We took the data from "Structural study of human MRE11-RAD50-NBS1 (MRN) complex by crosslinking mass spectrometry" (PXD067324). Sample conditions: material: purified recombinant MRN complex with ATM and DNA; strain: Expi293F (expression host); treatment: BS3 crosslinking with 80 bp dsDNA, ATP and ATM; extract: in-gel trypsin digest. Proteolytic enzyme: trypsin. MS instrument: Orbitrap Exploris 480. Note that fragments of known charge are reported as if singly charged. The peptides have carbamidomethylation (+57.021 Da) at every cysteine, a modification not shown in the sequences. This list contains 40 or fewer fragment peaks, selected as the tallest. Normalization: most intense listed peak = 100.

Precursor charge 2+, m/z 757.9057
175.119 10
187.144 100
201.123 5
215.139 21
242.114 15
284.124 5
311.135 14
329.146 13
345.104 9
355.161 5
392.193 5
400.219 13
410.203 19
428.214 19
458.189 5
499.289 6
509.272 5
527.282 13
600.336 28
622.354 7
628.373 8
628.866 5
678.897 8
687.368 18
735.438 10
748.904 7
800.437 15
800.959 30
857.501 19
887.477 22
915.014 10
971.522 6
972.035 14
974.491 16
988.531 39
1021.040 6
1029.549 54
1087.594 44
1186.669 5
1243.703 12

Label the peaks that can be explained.
y6 (600.336); y7 (687.368); y9 (887.477); y10 (988.531); y11 (1087.594); y12 (1186.669); b3 (242.114); b4 (329.146); b5 (428.214); b6 (527.282); b4-H2O (311.135); b5-H2O (410.203); b6-H2O (509.272); a5 (400.219); a6 (499.289); precursor-H2O++ (748.904); internal VT (201.123); internal PGE (284.124); internal PGEA (355.161)

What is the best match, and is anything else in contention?
PGSSVVTSLSPGEAVK
Chance of being right: 0.99

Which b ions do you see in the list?
b3, b4, b5 and b6.